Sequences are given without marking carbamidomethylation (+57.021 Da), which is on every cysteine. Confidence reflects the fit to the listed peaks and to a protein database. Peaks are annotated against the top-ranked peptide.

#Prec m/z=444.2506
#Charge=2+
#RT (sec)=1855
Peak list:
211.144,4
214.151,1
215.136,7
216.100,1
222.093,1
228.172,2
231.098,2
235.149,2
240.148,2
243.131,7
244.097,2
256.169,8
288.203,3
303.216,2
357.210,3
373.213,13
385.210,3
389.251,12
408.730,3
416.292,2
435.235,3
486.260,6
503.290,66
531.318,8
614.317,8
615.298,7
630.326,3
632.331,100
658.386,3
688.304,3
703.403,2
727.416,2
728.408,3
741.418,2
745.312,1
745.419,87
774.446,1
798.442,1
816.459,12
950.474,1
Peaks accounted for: y2 at 288.203, y3 at 389.251, y4 at 503.290, y5 at 632.331, y6 at 745.419, y6++ at 373.213, y7 at 816.459, y7++ at 408.730, b3 at 256.169, b4 at 385.210, y4-NH3 at 486.260, y5-H2O at 614.317, y5-NH3 at 615.298, y6-H2O at 727.416, y7-H2O at 798.442, a3 at 228.172, a4 at 357.210, internal NT at 216.100, internal LE at 243.131
Rank 1: AALENTLR
Confidence: firm
Other contenders: none close
Molecular formula: C37H66N12O13
Precursor mass error: -0.7 ppm
Matched intensity: 86%
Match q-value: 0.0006
Observed mass: 886.487 Da
Stretches of unproven order: L7-R8

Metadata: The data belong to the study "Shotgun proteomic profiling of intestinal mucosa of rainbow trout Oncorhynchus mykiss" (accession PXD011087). The sample was prepared from Oncorhynchus mykiss. The sample: material: posterior intestinal mucosa; treatment: Yersinia ruckeri biotype 1 (CSF007-82) bath exposure; time: 3 days post exposure; extract: FASP tryptic digest. The protease here was trypsin. Instrument of acquisition: TripleTOF 5600.